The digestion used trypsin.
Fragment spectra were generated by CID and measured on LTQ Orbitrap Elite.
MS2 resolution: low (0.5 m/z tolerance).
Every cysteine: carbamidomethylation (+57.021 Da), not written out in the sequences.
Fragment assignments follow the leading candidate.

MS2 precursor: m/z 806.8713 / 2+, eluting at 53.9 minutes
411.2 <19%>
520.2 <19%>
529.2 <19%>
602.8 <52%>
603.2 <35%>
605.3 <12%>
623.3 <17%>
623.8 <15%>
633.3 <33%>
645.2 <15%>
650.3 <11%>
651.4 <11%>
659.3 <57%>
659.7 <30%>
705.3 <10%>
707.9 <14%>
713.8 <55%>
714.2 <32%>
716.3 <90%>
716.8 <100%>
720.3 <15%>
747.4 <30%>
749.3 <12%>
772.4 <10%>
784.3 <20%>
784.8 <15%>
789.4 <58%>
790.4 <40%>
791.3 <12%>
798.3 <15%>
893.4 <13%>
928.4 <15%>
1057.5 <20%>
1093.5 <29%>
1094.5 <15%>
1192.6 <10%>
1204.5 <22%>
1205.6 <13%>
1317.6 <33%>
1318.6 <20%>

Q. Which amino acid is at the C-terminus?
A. Tyrosine, written Y.

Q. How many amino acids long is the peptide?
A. Peptide length = 14 residues.

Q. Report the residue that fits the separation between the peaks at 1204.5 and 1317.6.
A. The step is 113.1; leucine or isoleucine (L/I) has residue mass 113.1 and matches it.

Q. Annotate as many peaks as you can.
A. 893.4 y7, 1093.5 y9 +AE, 1192.6 y10 +V, 713.8 y12++ +PH, 749.3 y13++ +A, 520.2 b5, 720.3 b7 +AE, 928.4 b9 +AH, 1057.5 b10 +E, 1204.5 b11 +F, 602.8 b11++, 1317.6 b12 +I, 659.3 b12++, 716.3 b13++ +N, 1094.5 y9 M+1, 1205.6 b11 M+1, 1318.6 b12 M+1

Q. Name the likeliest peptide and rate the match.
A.
1. DAPHVAEAHEFINY (90%)
2. DAPHVAEAHEFLNY (5%)
These differ only by I and L, which have the same mass.

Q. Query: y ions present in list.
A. y7, y9, y10, y12 and y13.

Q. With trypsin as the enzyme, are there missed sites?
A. There are none.

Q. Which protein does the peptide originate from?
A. Putrescine-binding periplasmic protein (A4U53_28995, A0A179BHP5, Rhizobium leguminosarum), residues 280 to 293 (shared; other genes: 19).